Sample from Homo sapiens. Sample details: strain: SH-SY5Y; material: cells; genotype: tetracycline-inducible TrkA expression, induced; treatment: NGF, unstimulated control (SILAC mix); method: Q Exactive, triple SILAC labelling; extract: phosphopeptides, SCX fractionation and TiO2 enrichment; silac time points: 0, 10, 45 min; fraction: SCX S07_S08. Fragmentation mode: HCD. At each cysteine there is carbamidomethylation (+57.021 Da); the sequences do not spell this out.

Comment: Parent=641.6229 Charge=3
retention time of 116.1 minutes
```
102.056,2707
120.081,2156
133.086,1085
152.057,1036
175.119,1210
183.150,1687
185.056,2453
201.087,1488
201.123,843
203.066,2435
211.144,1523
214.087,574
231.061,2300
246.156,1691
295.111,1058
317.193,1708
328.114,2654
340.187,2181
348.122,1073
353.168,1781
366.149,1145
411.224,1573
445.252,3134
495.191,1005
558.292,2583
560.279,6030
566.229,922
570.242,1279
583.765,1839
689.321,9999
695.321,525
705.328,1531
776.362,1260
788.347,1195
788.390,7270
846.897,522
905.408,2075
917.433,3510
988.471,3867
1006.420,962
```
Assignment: DDPLEAFM(ox)AEVEDQAAR
Assignment confidence: 0.99
PTMs: oxidation on M8; Calculated mass: 1921.8364 Da; Mass error: +5.5 ppm; Explained intensity: 83%; Protein's organism: Homo sapiens; Residues the ladder does not order: L4-E5, A6-F7
Explained peaks: 102.056 [imm E], 120.081 [imm F], 175.119 [y1], 183.150 [int PL-CO], 201.087 [int EA], 203.066 [a2], 211.144 [int PL], 231.061 [b2], 246.156 [y2], 295.111 [int FM(ox)], 317.193 [y3], 328.114 [b3], 340.187 [int PLE], 348.122 [int M(ox)AE], 366.149 [int AFM(ox)], 411.224 [int PLEA], 445.252 [y4], 495.191 [int EAFM(ox)], 558.292 [int PLEAF], 560.279 [y5], 570.242 [b5], 689.321 [y6], 705.328 [int PLEAFM(ox)], 788.347 [b7], 788.390 [y7], 846.897 [y15++], 917.433 [y8], 988.471 [y9], 1006.420 [b9]